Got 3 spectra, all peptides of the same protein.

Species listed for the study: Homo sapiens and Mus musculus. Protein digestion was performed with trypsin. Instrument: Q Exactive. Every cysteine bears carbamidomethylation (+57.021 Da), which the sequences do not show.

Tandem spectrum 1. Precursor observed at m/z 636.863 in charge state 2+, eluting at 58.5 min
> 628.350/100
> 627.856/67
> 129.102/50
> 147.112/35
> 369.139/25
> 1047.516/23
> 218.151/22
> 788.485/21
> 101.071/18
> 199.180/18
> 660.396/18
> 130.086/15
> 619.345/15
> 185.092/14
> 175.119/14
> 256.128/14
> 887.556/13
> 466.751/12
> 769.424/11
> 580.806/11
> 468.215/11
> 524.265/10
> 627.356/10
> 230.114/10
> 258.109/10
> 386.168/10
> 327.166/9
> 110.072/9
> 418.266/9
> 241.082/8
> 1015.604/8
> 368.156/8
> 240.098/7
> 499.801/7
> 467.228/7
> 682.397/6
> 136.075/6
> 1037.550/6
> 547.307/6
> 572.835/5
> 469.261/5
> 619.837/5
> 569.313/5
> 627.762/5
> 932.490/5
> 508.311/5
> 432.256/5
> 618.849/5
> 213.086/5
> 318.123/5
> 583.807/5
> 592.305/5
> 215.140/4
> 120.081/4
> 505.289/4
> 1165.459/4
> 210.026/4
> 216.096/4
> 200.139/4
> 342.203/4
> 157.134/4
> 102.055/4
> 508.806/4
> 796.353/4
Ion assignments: 147.112 y1+ | 218.151 y2+ | 418.266 y4+ | 547.307 y5+ | 660.396 y6+ | 788.485 y7+ | 887.556 y8+ | 1015.604 y9+ | 508.311 y9++ | 572.835 y10++ | 258.109 b2+ | 386.168 b3+ | 129.102 y1-H2O+ | 130.086 y1-NH3+ | 200.139 y2-H2O+ | 499.801 y9-NH3++ | 240.098 b2-H2O+ | 241.082 b2-NH3+ | 368.156 b3-H2O+ | 369.139 b3-NH3+ | 467.228 b4-H2O+ | 468.215 b4-NH3+ | 1037.550 b9-H2O+ | 101.071 a1+ | 230.114 a2+ | 627.856 precursor-H2O++ | 628.350 precursor-NH3++ | 102.055 immonium E
Proposed sequence: QEQVKIESLAK (99%)

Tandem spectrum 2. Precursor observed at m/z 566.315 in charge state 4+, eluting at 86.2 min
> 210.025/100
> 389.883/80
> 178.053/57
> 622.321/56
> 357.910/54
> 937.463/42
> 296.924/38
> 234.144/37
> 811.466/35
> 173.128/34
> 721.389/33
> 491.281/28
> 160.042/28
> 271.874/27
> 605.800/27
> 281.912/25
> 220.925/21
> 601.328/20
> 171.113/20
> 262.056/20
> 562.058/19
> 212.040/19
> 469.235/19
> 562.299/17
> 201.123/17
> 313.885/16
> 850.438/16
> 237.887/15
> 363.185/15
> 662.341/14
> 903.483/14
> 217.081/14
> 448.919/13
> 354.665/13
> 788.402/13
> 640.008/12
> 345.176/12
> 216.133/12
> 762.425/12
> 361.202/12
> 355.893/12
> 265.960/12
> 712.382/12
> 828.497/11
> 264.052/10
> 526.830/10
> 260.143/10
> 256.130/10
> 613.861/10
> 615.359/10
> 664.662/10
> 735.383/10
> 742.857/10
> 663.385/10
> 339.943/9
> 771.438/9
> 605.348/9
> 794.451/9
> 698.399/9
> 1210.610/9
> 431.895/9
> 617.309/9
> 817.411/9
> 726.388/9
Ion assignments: 234.144 y2+ | 363.185 y3+ | 491.281 y4+ | 622.321 y5+ | 721.389 y6+ | 361.202 y6++ | 850.438 y7+ | 937.463 y8+ | 469.235 y8++ | 605.800 y11++ | 662.341 y12++ | 726.388 y13++ | 903.483 y17++ | 216.133 b2+ | 601.328 b6+ | 811.466 b8+ | 526.830 b10++ | 613.861 b12++ | 663.385 b13++ | 345.176 y3-H2O+ | 605.348 b12-NH3++ | 698.399 b14-NH3++ | 762.425 b15-H2O++ | 562.058 precursor-NH3++++
Proposed sequence: KSIQSGPLKISSVSEVMKESK (99%)

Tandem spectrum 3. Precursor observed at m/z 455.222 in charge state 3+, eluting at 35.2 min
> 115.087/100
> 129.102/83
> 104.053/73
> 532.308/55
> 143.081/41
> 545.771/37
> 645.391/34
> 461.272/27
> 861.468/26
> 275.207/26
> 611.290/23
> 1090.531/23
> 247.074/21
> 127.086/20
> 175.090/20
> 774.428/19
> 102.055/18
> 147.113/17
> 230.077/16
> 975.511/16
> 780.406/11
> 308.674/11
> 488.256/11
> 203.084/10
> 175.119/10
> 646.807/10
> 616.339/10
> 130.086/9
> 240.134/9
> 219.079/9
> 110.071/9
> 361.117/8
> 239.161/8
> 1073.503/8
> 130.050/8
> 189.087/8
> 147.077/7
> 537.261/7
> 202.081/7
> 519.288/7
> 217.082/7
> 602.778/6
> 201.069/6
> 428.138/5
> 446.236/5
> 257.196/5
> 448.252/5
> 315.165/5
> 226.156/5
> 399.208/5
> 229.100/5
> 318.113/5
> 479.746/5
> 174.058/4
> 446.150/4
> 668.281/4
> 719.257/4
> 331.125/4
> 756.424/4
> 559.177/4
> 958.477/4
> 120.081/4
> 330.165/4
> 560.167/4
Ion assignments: 147.113 y1+ | 275.207 y2+ | 461.272 y4+ | 532.308 y5+ | 645.391 y6+ | 774.428 y7+ | 861.468 y8+ | 975.511 y9+ | 488.256 y9++ | 1090.531 y10+ | 545.771 y10++ | 611.290 y11++ | 646.807 y12++ | 143.081 b2+ | 719.257 b7+ | 129.102 y1-H2O+ | 130.086 y1-NH3+ | 257.196 y2-H2O+ | 756.424 y7-H2O+ | 958.477 y9-NH3+ | 479.746 y9-NH3++ | 1073.503 y10-NH3+ | 537.261 y10-NH3++ | 602.778 y11-NH3++ | 115.087 a2+ | 175.090 internal AM-CO | 189.087 internal SE-CO | 202.081 internal NS | 203.084 internal AM | 217.082 internal SE | 219.079 internal MD-CO | 230.077 internal DN | 247.074 internal MD | 315.165 internal GEK | 318.113 internal AMD | 330.165 internal SEI | 331.125 internal NSE | 361.117 internal MDN | 446.150 internal DNSE | 102.055 immonium E | 104.053 immonium M
Proposed sequence: AAMDNSEIAGEKK (99%)

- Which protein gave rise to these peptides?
  MICOS complex subunit MIC60 (IMMT, Q16891, Homo sapiens).

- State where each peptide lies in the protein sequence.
  KSIQSGPLKISSVSEVMKESK (102-122), QEQVKIESLAK (212-222), AAMDNSEIAGEKK (258-270).

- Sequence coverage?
  45 of 758 residues (6%).